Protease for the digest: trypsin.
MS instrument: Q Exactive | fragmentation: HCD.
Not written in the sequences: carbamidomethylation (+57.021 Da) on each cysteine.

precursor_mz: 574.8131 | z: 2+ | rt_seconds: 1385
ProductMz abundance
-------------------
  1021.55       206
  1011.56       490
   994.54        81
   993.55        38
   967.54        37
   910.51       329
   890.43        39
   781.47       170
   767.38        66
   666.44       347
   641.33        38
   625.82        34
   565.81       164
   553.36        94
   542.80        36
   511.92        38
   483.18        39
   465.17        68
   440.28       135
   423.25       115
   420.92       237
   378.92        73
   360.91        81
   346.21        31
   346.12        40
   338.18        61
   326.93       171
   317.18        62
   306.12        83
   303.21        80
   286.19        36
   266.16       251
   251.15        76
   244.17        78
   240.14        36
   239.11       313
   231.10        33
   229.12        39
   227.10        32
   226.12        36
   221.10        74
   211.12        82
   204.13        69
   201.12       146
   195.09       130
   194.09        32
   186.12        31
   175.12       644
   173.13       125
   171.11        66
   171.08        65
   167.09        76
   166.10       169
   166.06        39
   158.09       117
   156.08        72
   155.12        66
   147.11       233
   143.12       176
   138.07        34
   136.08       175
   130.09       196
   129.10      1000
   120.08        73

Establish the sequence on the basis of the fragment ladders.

The precursor m/z of 574.8131 at charge 2+ translates to a neutral mass of 1147.612 Da.

From the C-terminus, the y series, with water plus one proton (19.018) as its origin:
y1 175.12: +156.10 = R
y2 303.21: +128.09 = K
y3 440.28: +137.07 = H
y4 553.36: +113.08 = L/I
y5 666.44: +113.08 = L/I
y6 781.47: +115.03 = D
y7 910.51: +129.04 = E
y8 1011.56: +101.05 = T
Remaining mass between the last y ion and MH+: 137.06 = H

b ladder, read from the N-terminal end, beginning with a proton (1.007):
b2 239.11: +238.10 = a gap that may be H + T (this step gives no order)
b4 483.18: +244.07 = a gap that may be D + E, or M(+15.99) + P (this step gives no order)

Matched peptide: HTEDLIHKR. Calculated mass: 1147.610 Da. The steps do not tell L from I, so the letters chosen there are not shown by the ladders.

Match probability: 99%
Annotated peaks:
| m/z | ion |
|---|---|
| 158.09 | y1-17 |
| 175.12 | y1 |
| 201.12 | internal DL-28 |
| 211.12 | a2 |
| 221.10 | b2-18 |
| 229.12 | internal DL |
| 231.10 | internal TE |
| 239.11 | b2 |
| 251.15 | internal IH |
| 266.16 | internal HK |
| 286.19 | y2-17 |
| 303.21 | y2 |
| 346.12 | internal TED |
| 423.25 | y3-17 |
| 440.28 | y3 |
| 465.17 | b4-18 |
| 483.18 | b4 |
| 553.36 | y4 |
| 565.81 | p-18(2+) |
| 666.44 | y5 |
| 781.47 | y6 |
| 910.51 | y7 |
| 993.55 | y8-18 |
| 994.54 | y8-17 |
| 1011.56 | y8 |